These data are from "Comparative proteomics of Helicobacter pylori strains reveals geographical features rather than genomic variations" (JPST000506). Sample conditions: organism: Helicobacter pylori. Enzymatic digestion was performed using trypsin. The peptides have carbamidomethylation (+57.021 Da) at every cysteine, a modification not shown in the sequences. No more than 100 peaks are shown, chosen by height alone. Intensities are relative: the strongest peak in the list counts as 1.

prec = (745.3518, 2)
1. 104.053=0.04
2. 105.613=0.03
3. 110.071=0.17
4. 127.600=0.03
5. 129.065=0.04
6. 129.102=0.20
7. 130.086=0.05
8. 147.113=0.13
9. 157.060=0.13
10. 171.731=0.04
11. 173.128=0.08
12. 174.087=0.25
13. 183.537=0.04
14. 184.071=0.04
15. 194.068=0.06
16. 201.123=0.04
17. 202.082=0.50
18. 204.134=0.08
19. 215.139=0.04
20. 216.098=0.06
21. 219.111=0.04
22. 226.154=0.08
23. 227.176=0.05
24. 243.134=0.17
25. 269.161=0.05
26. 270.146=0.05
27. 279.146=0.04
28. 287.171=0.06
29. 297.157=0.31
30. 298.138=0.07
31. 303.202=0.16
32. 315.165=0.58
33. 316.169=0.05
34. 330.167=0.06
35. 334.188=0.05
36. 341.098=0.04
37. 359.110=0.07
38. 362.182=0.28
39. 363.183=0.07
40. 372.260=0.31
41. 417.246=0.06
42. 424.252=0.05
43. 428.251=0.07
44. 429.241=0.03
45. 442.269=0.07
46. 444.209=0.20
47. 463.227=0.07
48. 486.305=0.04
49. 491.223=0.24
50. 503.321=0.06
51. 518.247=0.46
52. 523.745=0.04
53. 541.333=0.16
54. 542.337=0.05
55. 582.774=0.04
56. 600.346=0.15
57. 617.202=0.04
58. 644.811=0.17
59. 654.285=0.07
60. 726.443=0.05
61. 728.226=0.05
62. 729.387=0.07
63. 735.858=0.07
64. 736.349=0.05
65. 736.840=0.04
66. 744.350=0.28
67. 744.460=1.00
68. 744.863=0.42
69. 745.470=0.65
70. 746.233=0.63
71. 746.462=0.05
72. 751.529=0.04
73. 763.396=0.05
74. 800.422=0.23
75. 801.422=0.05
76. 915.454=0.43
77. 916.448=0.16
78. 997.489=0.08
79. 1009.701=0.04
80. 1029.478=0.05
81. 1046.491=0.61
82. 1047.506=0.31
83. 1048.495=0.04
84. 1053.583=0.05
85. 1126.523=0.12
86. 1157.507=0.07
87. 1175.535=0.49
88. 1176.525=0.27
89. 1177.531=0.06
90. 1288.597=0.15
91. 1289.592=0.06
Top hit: NSLEMDAENNPKK (prob. 0.99)
Precursor error: +0.8 ppm; Explained intensity: 42%; Backbone bonds with an ion: 10 of 12; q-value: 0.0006; Protein match: Signal peptidase I (lepB, O25300); Residues: 251-263; Neutral mass: 1488.689 Da; Order not shown by the fragments: N1-S2, P11-K12
Matched peaks: 1046.491 -> y9+, 315.165 -> b3+, 202.082 -> b2+, 1175.535 -> y10+, 915.454 -> y8+, 372.260 -> y3+, 297.157 -> b3-H2O+, 174.087 -> a2+, 800.422 -> y7+, 444.209 -> b4+, 129.102 -> y1-H2O+, 644.811 -> y11++, 243.134 -> LE internal, 600.346 -> y5+, 147.113 -> y1+, 173.128 -> SL-CO internal, 226.154 -> PK internal, 298.138 -> b3-NH3+, 729.387 -> y6+, 287.171 -> a3+, 330.167 -> SLE internal, 316.169 -> b3+ isotope, 801.422 -> y7+ isotope, 1029.478 -> y9-NH3+, 130.086 -> y1-NH3+, 736.349 -> p-H2O++, 104.053 -> immonium M, 215.139 -> LE-CO internal, 523.745 -> y9++, 184.071 -> b2-H2O+, 201.123 -> SL internal, 486.305 -> y4+, 736.840 -> p-NH3++